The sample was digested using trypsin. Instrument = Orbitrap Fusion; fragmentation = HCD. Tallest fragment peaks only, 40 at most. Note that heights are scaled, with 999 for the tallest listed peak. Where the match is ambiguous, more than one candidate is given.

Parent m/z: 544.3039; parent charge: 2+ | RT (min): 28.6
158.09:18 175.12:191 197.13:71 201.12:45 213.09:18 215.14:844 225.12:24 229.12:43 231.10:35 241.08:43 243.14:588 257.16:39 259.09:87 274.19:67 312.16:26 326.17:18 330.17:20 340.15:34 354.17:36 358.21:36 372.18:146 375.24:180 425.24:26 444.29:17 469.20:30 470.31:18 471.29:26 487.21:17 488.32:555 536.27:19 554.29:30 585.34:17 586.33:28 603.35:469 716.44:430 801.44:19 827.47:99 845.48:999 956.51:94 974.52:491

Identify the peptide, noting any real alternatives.
IEELDLTVR (confidence 0.99)

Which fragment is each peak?
175.12,y1
274.19,y2
375.24,y3
488.32,y4
603.35,y5
716.44,y6
845.48,y7
974.52,y8
243.14,b2
372.18,b3
158.09,y1-NH3
257.16,y2-NH3
358.21,y3-NH3
470.31,y4-H2O
585.34,y5-H2O
586.33,y5-NH3
827.47,y7-H2O
956.51,y8-H2O
225.12,b2-H2O
354.17,b3-H2O
215.14,a2
201.12,internal-TV
229.12,internal-LD
231.10,internal-EE-CO
241.08,internal-EE-H2O
259.09,internal-EE
312.16,internal-DLT-H2O
330.17,internal-DLT
487.21,internal-EELD

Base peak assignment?
m/z 845.48, ion y7, the last 7 residues (ELDLTVR), charge 1+.

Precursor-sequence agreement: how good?
The calculated m/z equals 544.3033; accordingly, the error equals +1.1 ppm.

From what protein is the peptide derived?
DNA-directed RNA polymerase subunit alpha (rpoA, Q8RE44), residues 262 to 270.